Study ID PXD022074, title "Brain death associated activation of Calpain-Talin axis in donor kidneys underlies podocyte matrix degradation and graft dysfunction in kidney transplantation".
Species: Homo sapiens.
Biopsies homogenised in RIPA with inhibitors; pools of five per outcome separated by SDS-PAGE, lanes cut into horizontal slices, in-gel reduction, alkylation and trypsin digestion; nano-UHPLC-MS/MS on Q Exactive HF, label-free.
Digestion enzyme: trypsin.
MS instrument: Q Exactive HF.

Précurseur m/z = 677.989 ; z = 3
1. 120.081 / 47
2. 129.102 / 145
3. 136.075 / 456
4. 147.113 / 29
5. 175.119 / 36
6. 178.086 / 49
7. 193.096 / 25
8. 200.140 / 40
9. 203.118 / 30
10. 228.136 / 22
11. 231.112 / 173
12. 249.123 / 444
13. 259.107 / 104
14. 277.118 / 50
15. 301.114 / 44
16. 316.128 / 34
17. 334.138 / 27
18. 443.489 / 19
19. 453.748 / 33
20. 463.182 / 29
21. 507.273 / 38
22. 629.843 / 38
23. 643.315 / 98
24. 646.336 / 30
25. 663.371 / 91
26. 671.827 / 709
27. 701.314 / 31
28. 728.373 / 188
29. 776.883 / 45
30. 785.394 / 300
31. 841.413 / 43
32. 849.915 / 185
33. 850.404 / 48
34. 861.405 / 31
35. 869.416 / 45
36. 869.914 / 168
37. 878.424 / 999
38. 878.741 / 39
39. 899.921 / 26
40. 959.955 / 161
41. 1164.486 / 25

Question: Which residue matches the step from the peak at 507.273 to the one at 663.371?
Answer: With a residue mass of 156.101, arginine (R) matches the gap of 156.098.

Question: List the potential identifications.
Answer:
1. [Acetyl]-AYGENIGYSEKDRFQGR | 85%
2. anything else | 15%

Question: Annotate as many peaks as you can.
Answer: 175.12 is y1, 507.27 is y4, 663.37 is y5, 453.75 is y7++, 643.32 is y10++, 671.83 is y11++, 728.37 is y12++, 785.39 is y13++, 849.92 is y14++, 878.42 is y15++, 959.96 is y16++, 277.12 is b2, 334.14 is b3, 463.18 is b4, 646.34 is y5-NH3, 776.88 is y13-NH3++, 869.42 is y15-H2O++, 869.91 is y15-NH3++, 259.11 is b2-H2O, 316.13 is b3-H2O, 249.12 is a2, 200.14 is internal NI-CO, 228.14 is internal NI, 301.11 is internal GEN, 120.08 is imm F, 136.08 is imm Y